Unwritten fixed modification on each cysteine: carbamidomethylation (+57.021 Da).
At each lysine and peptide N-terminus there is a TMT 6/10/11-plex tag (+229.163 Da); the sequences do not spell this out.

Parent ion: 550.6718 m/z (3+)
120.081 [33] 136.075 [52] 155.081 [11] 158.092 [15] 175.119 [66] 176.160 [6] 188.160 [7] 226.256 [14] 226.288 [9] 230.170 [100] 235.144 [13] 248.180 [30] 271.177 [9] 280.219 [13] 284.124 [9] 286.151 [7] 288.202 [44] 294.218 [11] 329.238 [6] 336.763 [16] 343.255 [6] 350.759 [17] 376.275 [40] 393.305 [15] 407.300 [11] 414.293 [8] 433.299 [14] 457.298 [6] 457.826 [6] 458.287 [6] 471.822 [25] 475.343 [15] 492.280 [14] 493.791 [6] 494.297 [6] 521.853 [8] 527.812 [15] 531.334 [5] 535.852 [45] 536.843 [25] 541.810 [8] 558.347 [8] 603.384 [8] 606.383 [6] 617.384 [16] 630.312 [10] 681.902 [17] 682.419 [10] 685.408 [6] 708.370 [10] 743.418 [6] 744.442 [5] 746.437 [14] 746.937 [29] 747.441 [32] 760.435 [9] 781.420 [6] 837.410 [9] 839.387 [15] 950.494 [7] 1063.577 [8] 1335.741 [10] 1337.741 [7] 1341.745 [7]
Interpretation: KLIEQYELR (very high)
Modifications: only the fixed ones
Source protein: Alpha-taxilin (TXLNA, P40222)
Location: 311-319
Species: Homo sapiens
Neutral mass: 1648.994 Da
Order not fixed by the main ion series: none
Assigned peaks:
136.08,immonium Y
158.09,y1-NH3+
175.12,y1+
230.17,cleaved tag
271.18,y2-NH3+
288.20,y2+
294.22,b1++
350.76,b2++
407.30,b3++
471.82,b4++
535.85,b5++
617.38,b6++
681.90,b7++
708.37,y5+
837.41,y6+
950.49,y7+
1063.58,y8+

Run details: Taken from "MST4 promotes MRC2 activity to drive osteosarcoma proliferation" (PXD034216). The material is from Homo sapiens. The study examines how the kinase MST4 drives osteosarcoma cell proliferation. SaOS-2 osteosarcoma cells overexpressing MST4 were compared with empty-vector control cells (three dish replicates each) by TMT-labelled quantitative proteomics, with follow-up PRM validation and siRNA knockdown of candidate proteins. Digested with trypsin. Spectra from Orbitrap Fusion, fragmentation method HCD.